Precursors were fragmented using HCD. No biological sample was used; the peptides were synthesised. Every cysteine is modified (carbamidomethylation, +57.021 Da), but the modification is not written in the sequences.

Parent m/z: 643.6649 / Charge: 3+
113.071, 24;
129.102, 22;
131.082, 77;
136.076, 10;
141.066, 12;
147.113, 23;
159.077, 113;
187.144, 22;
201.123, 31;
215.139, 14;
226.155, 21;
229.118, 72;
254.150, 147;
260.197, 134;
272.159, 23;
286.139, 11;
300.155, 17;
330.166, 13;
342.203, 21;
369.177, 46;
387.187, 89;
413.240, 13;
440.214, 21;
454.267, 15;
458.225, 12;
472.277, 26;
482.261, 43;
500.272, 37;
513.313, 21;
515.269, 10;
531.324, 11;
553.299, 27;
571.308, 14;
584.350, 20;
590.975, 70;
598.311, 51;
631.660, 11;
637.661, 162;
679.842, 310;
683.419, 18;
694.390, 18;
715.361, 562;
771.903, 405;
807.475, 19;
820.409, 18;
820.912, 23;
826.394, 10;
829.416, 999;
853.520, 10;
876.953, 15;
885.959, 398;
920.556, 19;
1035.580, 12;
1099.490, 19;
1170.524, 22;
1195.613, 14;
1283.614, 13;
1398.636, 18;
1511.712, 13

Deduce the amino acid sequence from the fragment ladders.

Precursor m/z = 643.6649, charge = 3+, neutral mass = 1927.973 Da.

Stepping through the y ions from the C-terminus, beginning from water plus a proton (19.018):
y1 147.113: +128.095 = K
y2 260.197: +113.084 = L/I
y4 531.324: +271.127 = a gap, perhaps D + R
y5 694.390: +163.066 = Y
y6 807.475: +113.085 = L/I
y7 920.556: +113.081 = L/I
y8 1035.580: +115.024 = D
y9 1195.613: +160.033 = C(+57.02)
Interval from the last y ion to the full peptide (MH+): 733.37 = a gap (residues unknown)

b ladder, starting at 1.007 for a proton, read from the N-terminus:
b2 159.077: +158.070 = a gap, perhaps A + S, or G + T
b3 272.159: +113.082 = L/I
b4 387.187: +115.028 = D
b5 500.272: +113.085 = L/I
b6 571.308: +71.036 = A

From b 571.308, y 1195.613 and the neutral mass: 163.07 = Y

Putting the steps together: [158.070]LDLAYCDLLY[271.127]LK. This is not a full sequence. Any L could be I.

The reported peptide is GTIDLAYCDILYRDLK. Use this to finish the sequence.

158.070 = GT (calculated 158.069)
271.127 = RD (calculated 271.128)
Its calculated mass is 1927.971 Da, and the precursor gives 1927.973.

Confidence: secure
Peak labels:
* 829.416 = y13^2
* 715.361 = y11^2
* 771.903 = y12^2
* 885.959 = y14^2
* 679.842 = y10^2
* 637.661 = p-H2O^3
* 254.150 = b3-H2O
* 260.197 = y2
* 159.077 = b2
* 387.187 = b4
* 131.082 = a2
* 229.118 = internal-ID
* 590.975 = y14^3
* 598.311 = y9^2
* 369.177 = b4-H2O
* 482.261 = b5-H2O
* 500.272 = b5
* 201.123 = internal-ID-CO
* 553.299 = b6-H2O
* 472.277 = a5
* 147.113 = y1
* 820.912 = y13-H2O^2 iso1
* 272.159 = b3
* 129.102 = y1-H2O
* 187.144 = internal-TI-CO
* 342.203 = internal-IDL
* 513.313 = y4-H2O
* 807.475 = y6
* 920.556 = y7
* 820.409 = y13-H2O^2
* 694.390 = y5
* 300.155 = internal-DLA
* 876.953 = y14-H2O^2
* 1195.613 = y9
* 571.308 = b6
* 215.139 = internal-TI
* 330.166 = internal-TID
* 413.240 = internal-IDLA
* 1035.580 = y8
* 141.066 = b2-H2O
* 531.324 = y4
* 826.394 = b14-H2O^2
* 136.076 = imm(Y)